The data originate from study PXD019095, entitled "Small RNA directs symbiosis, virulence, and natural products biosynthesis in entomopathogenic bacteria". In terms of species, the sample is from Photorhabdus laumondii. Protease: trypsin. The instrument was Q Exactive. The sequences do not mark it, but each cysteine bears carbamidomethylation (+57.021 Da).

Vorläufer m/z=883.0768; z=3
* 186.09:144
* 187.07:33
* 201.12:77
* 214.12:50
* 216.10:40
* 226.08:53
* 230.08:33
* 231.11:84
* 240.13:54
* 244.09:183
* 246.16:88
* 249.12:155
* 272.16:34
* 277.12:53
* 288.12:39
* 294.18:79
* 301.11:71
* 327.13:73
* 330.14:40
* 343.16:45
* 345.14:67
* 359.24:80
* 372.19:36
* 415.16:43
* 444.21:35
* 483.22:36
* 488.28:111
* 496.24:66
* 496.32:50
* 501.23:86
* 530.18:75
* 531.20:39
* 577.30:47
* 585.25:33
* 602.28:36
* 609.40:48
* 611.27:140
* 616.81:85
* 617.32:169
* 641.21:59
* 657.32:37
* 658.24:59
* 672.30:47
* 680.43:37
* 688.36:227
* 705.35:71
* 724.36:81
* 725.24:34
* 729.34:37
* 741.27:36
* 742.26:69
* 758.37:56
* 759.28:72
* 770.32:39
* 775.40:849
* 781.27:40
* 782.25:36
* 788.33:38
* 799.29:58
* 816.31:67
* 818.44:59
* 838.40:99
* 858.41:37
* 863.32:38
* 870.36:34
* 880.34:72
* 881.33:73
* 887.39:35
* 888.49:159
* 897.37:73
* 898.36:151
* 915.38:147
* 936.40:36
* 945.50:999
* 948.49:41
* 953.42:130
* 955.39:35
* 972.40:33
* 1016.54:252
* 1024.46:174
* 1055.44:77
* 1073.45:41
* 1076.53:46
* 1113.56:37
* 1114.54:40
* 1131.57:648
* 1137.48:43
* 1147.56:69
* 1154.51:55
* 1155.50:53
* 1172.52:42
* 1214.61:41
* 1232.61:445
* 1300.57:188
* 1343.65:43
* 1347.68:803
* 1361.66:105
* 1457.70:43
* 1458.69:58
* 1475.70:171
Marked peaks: y2 +AR 246.16 | y3 +L 359.24 | y4 +E 488.28 | y5 +E 617.32 | y6 +A 688.36 | y7 +S 775.40 | y8 +L 888.49 | y9 +G 945.50 | y10 +A 1016.54 | y11 +N(+0.98) 1131.57 | y12 +T 1232.61 | y12(2+) 616.81 | y13 +E 1361.66 | y14 +N 1475.70 | b2 +NA 186.09 | b3 +D 301.11 | b4 +N 415.16 | b5 +D 530.18 | b8 +QTG 816.31 | b9 +V 915.38 | b10 +G 972.40 | b11 +T 1073.45 | b12 +V 1172.52 | y7-17 758.37 | y11-18 1113.56 | y11-17 1114.54 | y12-18 1214.61 | y13-18 1343.65 | y14-18 1457.70 | y14-18(2+) 729.34 | y17-17(2+) 858.41 | b6-17 641.21 | b7-17 742.26 | b8-17 799.29 | b9-18 897.37 | b9-17 898.36 | b11-18 1055.44 | b12-18 1154.51 | b12-17 1155.50 | a9 887.39 | int. AD 187.07 | int. TV 201.12 | int. VN 214.12 | int. DQ-28 216.10 | int. DN 230.08 | int. DQ 244.09 | int. LSA 272.16 | int. TN(+0.98)A 288.12 | int. DQT-18 327.13 | int. VNE 343.16 | int. DQT 345.14 | int. GTVN 372.19 | int. TVNE 444.21 | y14-18 M+1 1458.69
Matches:
1. NADNDQTGVGTVNETN(+0.98)AGLSAEELAR, 99%
Theoretical neutral mass: 2646.2005 Da
Precursor mass error: +3.0 ppm
Protein: Peptidoglycan-associated lipoprotein (pal, A0A6L9JI69)